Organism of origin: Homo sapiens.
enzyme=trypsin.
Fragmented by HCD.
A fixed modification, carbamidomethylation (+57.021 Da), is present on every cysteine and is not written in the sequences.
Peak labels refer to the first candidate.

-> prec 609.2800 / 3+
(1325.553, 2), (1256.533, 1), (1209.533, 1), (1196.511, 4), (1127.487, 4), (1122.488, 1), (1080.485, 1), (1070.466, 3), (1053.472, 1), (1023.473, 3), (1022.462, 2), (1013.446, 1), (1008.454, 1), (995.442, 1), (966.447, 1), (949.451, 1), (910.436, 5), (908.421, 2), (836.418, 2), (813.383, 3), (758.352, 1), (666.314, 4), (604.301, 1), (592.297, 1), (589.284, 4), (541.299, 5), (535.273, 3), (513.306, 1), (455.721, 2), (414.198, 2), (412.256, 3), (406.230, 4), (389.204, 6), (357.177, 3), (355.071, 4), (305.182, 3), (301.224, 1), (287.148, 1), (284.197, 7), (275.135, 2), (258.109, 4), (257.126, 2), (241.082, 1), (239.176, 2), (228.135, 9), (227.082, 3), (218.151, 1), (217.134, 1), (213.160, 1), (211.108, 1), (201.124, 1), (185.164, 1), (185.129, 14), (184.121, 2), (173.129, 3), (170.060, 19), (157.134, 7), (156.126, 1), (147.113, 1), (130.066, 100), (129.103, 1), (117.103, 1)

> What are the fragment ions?
* 185.129 = b2
* 157.134 = a2
* 389.204 = y4-NH3
* 910.436 = y8
* 666.314 = y6
* 1127.487 = y10
* 406.230 = y4
* 305.182 = y3
* 1070.466 = y9
* 813.383 = y7
* 535.273 = y5
* 455.721 = y8++
* 1013.446 = b9
* 201.124 = y2-NH3
* 147.113 = y1
* 129.103 = y1-H2O
* 218.151 = y2
* 995.442 = b9-H2O

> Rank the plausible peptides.
ALAQEWGCPFMETSAK
Probability: 0.99

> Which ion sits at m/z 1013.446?
Assignment for m/z 1013.446: b9, i.e. the first 9 residues (ALAQEWGCP), charge 1+.

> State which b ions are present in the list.
b2 and b9.

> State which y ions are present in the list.
y1, y2, y3, y4, y5, y6, y7, y8, y9 and y10.

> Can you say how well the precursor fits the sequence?
With a calculated m/z of 609.2798, the error comes to +0.4 ppm.